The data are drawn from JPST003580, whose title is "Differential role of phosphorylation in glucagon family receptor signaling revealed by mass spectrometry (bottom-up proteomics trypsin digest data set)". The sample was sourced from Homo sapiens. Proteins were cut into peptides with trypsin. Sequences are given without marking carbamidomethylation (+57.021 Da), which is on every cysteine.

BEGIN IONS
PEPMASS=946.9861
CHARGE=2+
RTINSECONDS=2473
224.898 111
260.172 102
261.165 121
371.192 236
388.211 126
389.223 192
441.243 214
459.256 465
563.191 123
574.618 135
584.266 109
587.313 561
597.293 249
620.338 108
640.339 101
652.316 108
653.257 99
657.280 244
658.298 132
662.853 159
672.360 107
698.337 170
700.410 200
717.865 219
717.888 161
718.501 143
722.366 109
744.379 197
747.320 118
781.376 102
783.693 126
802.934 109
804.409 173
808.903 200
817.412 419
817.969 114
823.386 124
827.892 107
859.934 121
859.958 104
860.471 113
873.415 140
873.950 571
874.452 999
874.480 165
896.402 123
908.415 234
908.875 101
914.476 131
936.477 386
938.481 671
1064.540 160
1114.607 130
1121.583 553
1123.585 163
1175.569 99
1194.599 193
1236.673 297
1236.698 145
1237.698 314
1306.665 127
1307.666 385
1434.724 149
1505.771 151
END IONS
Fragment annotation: no assignments
First choice: unassigned